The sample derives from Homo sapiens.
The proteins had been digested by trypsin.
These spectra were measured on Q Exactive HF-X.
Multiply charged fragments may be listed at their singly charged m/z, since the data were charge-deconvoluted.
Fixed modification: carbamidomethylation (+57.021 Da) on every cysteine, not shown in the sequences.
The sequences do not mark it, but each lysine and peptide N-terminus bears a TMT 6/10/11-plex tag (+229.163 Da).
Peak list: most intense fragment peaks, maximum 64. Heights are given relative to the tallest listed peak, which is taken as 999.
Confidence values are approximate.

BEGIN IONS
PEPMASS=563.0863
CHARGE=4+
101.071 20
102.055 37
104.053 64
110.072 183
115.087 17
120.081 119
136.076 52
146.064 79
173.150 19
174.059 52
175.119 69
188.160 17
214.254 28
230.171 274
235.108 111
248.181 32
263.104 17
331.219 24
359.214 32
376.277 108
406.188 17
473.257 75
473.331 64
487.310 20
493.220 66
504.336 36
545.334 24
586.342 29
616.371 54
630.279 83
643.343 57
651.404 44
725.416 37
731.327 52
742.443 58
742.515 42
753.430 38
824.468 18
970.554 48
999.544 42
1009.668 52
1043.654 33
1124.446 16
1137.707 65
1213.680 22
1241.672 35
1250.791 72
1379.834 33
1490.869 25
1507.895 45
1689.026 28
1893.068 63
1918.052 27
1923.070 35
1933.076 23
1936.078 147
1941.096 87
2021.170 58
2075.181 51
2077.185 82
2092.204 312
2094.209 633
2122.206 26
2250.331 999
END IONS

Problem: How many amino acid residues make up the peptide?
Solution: Peptide length = 12 residues.

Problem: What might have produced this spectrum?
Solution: ENLRQEIEKFQK
Reliability: very strong

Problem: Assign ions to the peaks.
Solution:
| m/z | ion |
|---|---|
| 230.171 | cleaved tag |
| 120.081 | imm(F) |
| 376.277 | y1 |
| 473.257 | b2 |
| 1250.791 | y6 |
| 1137.707 | y5 |
| 742.443 | b4 |
| 1507.895 | y8 |
| 651.404 | y3 |
| 999.544 | b6 |
| 725.416 | b4-NH3 |
| 102.055 | imm(E) |
| 504.336 | y2 |
| 1241.672 | b8 |
| 1379.834 | y7 |
| 359.214 | b1 |
| 586.342 | b3 |
| 1490.869 | y8-NH3 |
| 331.219 | a1 |
| 1213.680 | a8 |
| 487.310 | y2-NH3 |
| 101.071 | imm(Q) |